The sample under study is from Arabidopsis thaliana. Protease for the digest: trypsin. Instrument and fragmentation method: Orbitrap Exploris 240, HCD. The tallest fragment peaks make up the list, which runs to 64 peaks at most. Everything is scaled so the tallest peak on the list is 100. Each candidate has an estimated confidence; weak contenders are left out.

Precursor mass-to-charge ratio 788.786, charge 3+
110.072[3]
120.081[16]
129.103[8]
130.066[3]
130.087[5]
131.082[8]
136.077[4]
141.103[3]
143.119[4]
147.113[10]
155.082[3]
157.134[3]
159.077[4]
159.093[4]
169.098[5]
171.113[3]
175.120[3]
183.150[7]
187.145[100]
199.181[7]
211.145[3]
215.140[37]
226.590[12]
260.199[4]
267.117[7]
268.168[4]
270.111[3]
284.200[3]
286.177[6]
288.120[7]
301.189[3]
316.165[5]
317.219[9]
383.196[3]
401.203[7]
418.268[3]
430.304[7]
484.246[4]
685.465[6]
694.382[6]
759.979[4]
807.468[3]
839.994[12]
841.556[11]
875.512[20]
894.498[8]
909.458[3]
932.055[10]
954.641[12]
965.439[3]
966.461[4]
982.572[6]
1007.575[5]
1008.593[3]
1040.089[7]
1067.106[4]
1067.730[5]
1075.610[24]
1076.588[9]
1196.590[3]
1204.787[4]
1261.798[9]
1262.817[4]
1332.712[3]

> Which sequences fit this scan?
TLADTLAC(+57.02)GTVGHIIGVGVVLGLK
Confidence in the match: 0.99

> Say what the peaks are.
imm H at 110.072 | y1-H2O at 129.103 | y1-NH3 at 130.087 | internal GT-CO at 131.082 | internal IG-CO at 143.119 | y1 at 147.113 | internal GT at 159.077 | internal IG at 171.113 | a2 at 187.145 | b2 at 215.140 | y2 at 260.199 | b3-H2O at 268.168 | internal ADT-H2O at 270.111 | internal IIG at 284.200 | b3 at 286.177 | internal ADT at 288.120 | y3 at 317.219 | b4-H2O at 383.196 | b4 at 401.203 | y4 at 430.304 | b5-H2O at 484.246 | y7 at 685.465 | y16(2+) at 759.979 | y17(2+) at 839.994 | y9 at 841.556 | y18(2+) at 875.512 | y19(2+) at 932.055 | y10 at 954.641 | y20(2+) at 982.572 | y21(2+) at 1040.089 | y22-NH3(2+) at 1067.106 | y11 at 1067.730 | y22(2+) at 1075.610 | y12 at 1204.787 | y13 at 1261.798